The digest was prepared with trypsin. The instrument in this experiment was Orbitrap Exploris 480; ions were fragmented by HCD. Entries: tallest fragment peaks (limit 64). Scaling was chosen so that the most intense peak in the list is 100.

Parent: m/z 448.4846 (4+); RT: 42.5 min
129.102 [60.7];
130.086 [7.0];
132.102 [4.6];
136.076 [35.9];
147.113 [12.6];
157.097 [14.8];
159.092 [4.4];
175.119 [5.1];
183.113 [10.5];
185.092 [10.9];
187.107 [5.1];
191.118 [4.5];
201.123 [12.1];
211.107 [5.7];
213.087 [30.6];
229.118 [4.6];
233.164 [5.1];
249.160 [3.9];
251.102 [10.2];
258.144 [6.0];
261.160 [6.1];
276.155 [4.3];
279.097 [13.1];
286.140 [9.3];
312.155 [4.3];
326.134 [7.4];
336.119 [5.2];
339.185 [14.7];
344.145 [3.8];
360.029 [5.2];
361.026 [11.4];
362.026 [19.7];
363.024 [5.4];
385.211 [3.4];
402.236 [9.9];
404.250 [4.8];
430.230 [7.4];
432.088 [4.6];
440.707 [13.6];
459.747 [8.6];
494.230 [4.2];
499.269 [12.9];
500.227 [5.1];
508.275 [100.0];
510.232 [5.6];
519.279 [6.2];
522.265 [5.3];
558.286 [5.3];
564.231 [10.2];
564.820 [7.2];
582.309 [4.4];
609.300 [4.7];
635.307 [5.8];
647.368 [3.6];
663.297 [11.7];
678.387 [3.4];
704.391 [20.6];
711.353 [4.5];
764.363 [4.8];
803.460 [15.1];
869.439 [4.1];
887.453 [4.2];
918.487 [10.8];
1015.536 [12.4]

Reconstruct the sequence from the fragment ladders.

The precursor sits at m/z 448.4846 with charge 4+, so the neutral mass is 1789.909 Da.

y series read C-terminus first; origin at water plus a proton (19.018):
y1 147.113: +128.095 = K
y2 276.155: +129.042 = E
y3 404.250: +128.095 = K
y4 519.279: +115.029 = D
y5 647.368: +128.089 = K
y6 704.391: +57.023 = G
y7 803.460: +99.069 = V
y8 918.487: +115.027 = D
y9 1015.536: +97.049 = P
MH+ exceeds the last y ion by 775.38, corresponding to a gap, not read here

Reading the b ions from the N-terminus, with a proton (1.007) as the start:
b 157.097: +156.090 = possibly R, or G + V (order not shown)
b 286.140: +129.043 = E
b 385.211: +99.071 = V
b 663.297: +278.086 = possibly D + Y, or M + M(+15.99) (order not shown)

b 663.297 plus y 1015.536 differs from the neutral mass plus two protons by 113.09 = L/I

Result: (156.090 Da)EV(278.086 Da)LPDVGKDKEK, incomplete where a mass is shown. Read L as L or I.

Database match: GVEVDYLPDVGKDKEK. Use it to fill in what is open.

GV weighs 156.090, for the gap of 156.090.
DY weighs 278.090, for the gap of 278.086.
The peptide's calculated mass is 1789.910 Da.

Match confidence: very high, 99%
Peak identities: 129.102 -> a2, 130.086 -> y1-NH3, 136.076 -> Y immonium, 147.113 -> y1, 157.097 -> b2, 185.092 -> internal PD-CO, 201.123 -> internal VE-CO, 211.107 -> internal VE-H2O, 213.087 -> internal PD, 229.118 -> internal VE, 251.102 -> internal DY-CO, 258.144 -> a3, 276.155 -> y2, 279.097 -> internal DY, 286.140 -> b3, 312.155 -> internal PDV, 326.134 -> internal EVD-H2O, 339.185 -> y9^3, 344.145 -> internal EVD, 385.211 -> b4, 402.236 -> y7^2, 404.250 -> y3, 459.747 -> y8^2, 499.269 -> y9-H2O^2, 508.275 -> y9^2, 519.279 -> y4, 564.820 -> y10^2, 647.368 -> y5, 663.297 -> b6, 704.391 -> y6, 803.460 -> y7, 918.487 -> y8, 1015.536 -> y9